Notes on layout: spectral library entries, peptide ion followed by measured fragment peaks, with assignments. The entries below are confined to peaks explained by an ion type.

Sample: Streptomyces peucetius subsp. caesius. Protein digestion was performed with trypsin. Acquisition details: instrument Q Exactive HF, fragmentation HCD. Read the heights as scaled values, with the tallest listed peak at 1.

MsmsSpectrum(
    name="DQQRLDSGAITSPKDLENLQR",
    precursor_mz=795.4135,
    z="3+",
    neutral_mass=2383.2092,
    mz=np.array([1112.605,971.457,887.459,556.808,757.401,175.119,772.433,1084.542,226.156,1300.691,1199.634,1272.618,757.071,530.307,756.360,789.744,600.324,659.352,1015.558,1185.583,486.233,1254.607,900.416,943.456,214.154,508.278,641.334,650.845,450.711,584.288,806.899,341.183,244.093,215.138,242.150,789.400,187.144,814.928]),
    intensity=np.array([1.00,0.97,0.75,0.68,0.59,0.56,0.51,0.47,0.40,0.38,0.37,0.37,0.34,0.32,0.32,0.26,0.26,0.22,0.21,0.20,0.18,0.17,0.16,0.14,0.14,0.14,0.13,0.13,0.12,0.12,0.11,0.10,0.10,0.10,0.10,0.09,0.09,0.09]),
    annotation=["y9","b9","y7","y9++","y20+++ iso1","y1","y6","b10","internal PK","y11","y10","b12","y20+++","y4","b6","prec-NH3+++","y10++","y5","y8","b11","b9++","b12-H2O","b8","a9","internal LQ-CO","y8++","b5","y11++","b8++","b11-H2O++","b15++","internal PKD","b2","internal IT","internal LQ","prec-H2O+++","internal IT-CO","y15++"]
)
Probability correct: 99%

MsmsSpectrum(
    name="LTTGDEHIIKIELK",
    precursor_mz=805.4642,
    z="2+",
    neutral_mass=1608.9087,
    mz=np.array([129.103,260.197,147.113,371.229,743.503,698.396,754.332,187.144,867.420,242.186,215.139,630.419,980.506,389.240,130.087,502.324,748.918,197.128,856.589,1350.727,993.643,243.135,484.314,1395.797,796.461,1203.675,839.431,1294.735,726.344,274.103,1108.602,298.176,1122.694,1221.679,267.107,251.149,647.873,736.324,689.387,497.330,962.502]),
    intensity=np.array([1.00,0.90,0.60,0.56,0.47,0.46,0.46,0.45,0.45,0.44,0.43,0.40,0.36,0.35,0.35,0.35,0.32,0.31,0.30,0.27,0.26,0.22,0.22,0.21,0.20,0.18,0.18,0.17,0.16,0.16,0.15,0.13,0.13,0.13,0.12,0.12,0.12,0.11,0.11,0.09,0.09]),
    annotation=["y1-H2O","y2","y1","y3-H2O","y6","y12++","b7","a2","b8","y2-H2O","b2","y5","b9","y3","y1-NH3","y4","y13++","b2-H2O","y7","b12","y8","internal IE","y4-H2O","y12","prec-H2O++","b11-H2O","a8","y11","a7","internal TGD","b10","b3-H2O","y9","b11","internal EH","internal HI","y11++","b7-H2O","y12-H2O++","y8++","b9-H2O"]
)
Probability correct: 99%

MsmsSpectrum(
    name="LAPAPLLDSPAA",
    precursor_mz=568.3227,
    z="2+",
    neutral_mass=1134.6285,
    mz=np.array([86.097,258.145,439.256,157.134,185.129,379.236,345.177,282.181,324.229,492.321,607.349,256.129,526.285,161.092,563.356,266.150,90.056]),
    intensity=np.array([1.00,0.75,0.36,0.28,0.24,0.19,0.17,0.16,0.15,0.15,0.14,0.11,0.11,0.09,0.09,0.09,0.08]),
    annotation=["Imm-L/I","y3","internal PLLD","a2","b2","internal PAPL","y4","b3","internal PLL","internal PAPLL","internal PAPLLD","internal SPA","internal PLLDS","y2","b6","internal PAP","y1"]
)
Probability correct: 99%

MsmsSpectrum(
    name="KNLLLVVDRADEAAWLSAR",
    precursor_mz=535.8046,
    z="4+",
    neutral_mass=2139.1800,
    mz=np.array([446.273,159.092,333.188,632.352,175.119,173.128,308.166,582.399,158.093,719.409,683.888,201.124,469.314,246.156,754.927,316.160,703.391,730.370,356.231,619.371,215.102,226.119,339.202,229.129,338.219,243.145,429.248,159.078,341.218,428.262]),
    intensity=np.array([1.00,0.95,0.83,0.42,0.39,0.20,0.18,0.15,0.14,0.14,0.14,0.13,0.12,0.11,0.10,0.10,0.09,0.09,0.08,0.08,0.07,0.07,0.07,0.06,0.06,0.06,0.06,0.05,0.05,0.05]),
    annotation=["y4","Imm-W","y3","y5","y1","internal LS-CO","y5-NH3++","b5","y1-NH3","b13++","b12++","internal LS","b4","y2","b14++","y3-NH3","y6","y13++","b3","b11++","internal VD","b2-NH3","b3-NH3","y2-NH3","b3-H2O","b2","y4-NH3","internal SA","internal NLL","y4-H2O"]
)
Probability correct: 99%

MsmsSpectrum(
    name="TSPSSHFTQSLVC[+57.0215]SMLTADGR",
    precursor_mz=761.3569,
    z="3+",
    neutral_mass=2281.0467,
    mz=np.array([763.391,232.141,1010.452,632.336,519.253,850.410,1109.516,175.120,201.124,418.205,189.087,161.092,578.273,1042.456,197.129,1155.552,1173.552,187.144,1060.476,597.273,215.140,173.129,158.093,502.223,522.237,521.735,216.098,409.183,347.168,248.070]),
    intensity=np.array([1.00,0.71,0.52,0.43,0.40,0.36,0.27,0.24,0.13,0.13,0.12,0.12,0.11,0.11,0.10,0.10,0.09,0.09,0.09,0.08,0.08,0.07,0.07,0.07,0.07,0.07,0.07,0.06,0.06,0.06]),
    annotation=["y7","y2","y9","y6","y5","y8","y10","y1","internal SL","y4","b2","a2","b11-H2O++","b10-H2O","internal LT-H2O","b11-H2O","b11","internal LT-CO","b10","b6","internal LT","internal SL-CO","y1-NH3","y5-NH3","b10-H2O++ iso1","b10-H2O++","internal QS","internal PSSH","y3","internal C[+57.0215]S"]
)
Probability correct: 99%

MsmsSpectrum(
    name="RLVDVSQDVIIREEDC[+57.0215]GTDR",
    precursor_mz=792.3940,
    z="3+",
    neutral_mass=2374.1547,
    mz=np.array([608.247,484.288,175.119,913.477,731.852,884.468,786.720,946.448,1101.026,1110.538,1012.535,1125.626,1233.508,981.355,1092.513,467.260,1110.033,457.242,1003.969,786.379,1346.604,1120.421,723.274,670.391,896.455,583.353,591.224,697.906,875.950,273.121,253.167,331.125,369.262,448.215,352.235]),
    intensity=np.array([1.00,0.84,0.82,0.74,0.71,0.71,0.53,0.50,0.31,0.17,0.15,0.15,0.12,0.11,0.10,0.10,0.10,0.10,0.08,0.08,0.07,0.07,0.07,0.07,0.06,0.06,0.06,0.06,0.06,0.05,0.05,0.05,0.05,0.04,0.04]),
    annotation=["y5","b4","y1","b8","y12++","b15++","prec-NH3+++","y16++","b19++","y19++ iso1","b9","b10","y10-NH3","y8","b19-NH3++","b4-NH3","y19++","b8++","y17++","prec-H2O+++","y11-NH3","y9-NH3","y6","b6","b8-NH3","b5","y5-NH3","b12++","b15-NH3++","y2-NH3","b2-NH3","internal SQD","b3","y4","b3-NH3"]
)
Probability correct: 99%